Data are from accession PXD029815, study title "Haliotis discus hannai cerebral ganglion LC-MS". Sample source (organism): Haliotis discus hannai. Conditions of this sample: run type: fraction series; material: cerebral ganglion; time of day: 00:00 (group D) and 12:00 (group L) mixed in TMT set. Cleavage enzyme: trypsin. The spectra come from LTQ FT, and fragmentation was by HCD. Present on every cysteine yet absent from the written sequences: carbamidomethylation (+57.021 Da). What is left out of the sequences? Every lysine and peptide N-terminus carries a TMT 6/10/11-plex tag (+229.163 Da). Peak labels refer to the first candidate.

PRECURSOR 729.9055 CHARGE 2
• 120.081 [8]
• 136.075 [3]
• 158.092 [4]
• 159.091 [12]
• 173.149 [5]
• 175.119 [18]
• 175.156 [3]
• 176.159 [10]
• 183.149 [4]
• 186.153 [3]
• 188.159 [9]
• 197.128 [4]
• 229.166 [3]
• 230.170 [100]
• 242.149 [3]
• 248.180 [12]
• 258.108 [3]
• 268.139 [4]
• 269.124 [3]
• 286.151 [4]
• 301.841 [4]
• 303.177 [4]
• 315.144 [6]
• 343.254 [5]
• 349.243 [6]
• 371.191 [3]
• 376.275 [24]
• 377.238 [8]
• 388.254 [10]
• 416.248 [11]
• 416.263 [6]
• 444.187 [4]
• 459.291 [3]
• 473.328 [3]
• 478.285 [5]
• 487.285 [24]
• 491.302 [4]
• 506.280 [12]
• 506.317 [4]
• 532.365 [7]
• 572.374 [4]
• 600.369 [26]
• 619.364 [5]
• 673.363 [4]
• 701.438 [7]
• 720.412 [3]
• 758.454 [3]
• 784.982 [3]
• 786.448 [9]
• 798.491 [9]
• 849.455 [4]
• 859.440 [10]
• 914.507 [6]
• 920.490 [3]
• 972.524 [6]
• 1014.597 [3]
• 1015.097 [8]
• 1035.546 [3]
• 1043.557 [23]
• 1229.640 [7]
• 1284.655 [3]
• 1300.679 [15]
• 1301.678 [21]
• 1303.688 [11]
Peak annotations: 175.119 [y1 +R], 303.177 [y2 +Q], 416.263 [y3 +L], 673.363 [y5 +QE], 859.440 [y6 +W], 972.524 [y7 +I], 416.248 [b1 +W], 487.285 [b2 +A], 600.369 [b3 +I], 786.448 [b4 +W], 914.507 [b5 +Q], 1043.557 [b6 +E], 158.092 [y1-NH3], 286.151 [y2-NH3], 388.254 [a1], 459.291 [a2], 572.374 [a3], 758.454 [a4], 371.191 [int QEL], 444.187 [int WQE], 159.091 [W immonium], 230.170 [intact tag]
Possible sequences:
  WAIWQELQR (prob. 99%)
PTMs: only the fixed ones
Chemical formula: C66[13C]4H104N17[15N]O16
Monoisotopic mass: 1457.7982 Da
Precursor error: -1.2 ppm
Backbone bonds with an ion: 8 of 8
Measured neutral mass: 1457.796 Da
Cleavage: one end was not made by the enzyme
Order taken from the database: none